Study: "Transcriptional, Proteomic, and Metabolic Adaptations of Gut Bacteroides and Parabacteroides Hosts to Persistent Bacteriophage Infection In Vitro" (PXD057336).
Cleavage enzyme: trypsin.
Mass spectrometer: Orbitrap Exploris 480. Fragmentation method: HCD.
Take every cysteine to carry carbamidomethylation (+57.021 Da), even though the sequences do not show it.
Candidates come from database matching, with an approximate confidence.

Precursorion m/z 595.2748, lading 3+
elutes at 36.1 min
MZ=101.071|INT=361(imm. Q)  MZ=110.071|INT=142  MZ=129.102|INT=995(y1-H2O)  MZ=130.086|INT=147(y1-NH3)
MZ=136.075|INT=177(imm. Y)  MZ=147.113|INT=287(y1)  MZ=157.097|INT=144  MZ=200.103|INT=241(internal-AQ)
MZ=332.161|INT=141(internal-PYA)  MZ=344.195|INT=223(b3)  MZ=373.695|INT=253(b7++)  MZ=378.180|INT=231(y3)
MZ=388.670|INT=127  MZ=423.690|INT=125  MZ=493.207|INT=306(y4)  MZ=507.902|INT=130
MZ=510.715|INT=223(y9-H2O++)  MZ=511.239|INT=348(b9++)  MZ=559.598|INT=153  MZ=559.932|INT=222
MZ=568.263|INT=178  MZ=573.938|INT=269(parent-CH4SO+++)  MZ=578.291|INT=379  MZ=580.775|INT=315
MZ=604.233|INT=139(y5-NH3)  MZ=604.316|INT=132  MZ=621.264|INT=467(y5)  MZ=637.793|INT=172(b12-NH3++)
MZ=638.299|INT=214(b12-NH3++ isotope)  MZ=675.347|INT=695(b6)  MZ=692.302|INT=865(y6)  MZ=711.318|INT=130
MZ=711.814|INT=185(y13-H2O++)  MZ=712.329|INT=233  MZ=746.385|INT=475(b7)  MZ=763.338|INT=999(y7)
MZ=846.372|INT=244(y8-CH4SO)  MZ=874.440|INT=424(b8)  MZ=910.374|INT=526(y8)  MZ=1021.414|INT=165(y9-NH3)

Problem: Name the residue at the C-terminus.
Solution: Lysine, symbol K.

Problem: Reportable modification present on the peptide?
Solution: Yes, the peptide carries oxidation on M9.

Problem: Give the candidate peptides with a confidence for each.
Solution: KNTPYAAQM(ox)AAQDCAK, probability 99%

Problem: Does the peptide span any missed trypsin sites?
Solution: 1: after K1.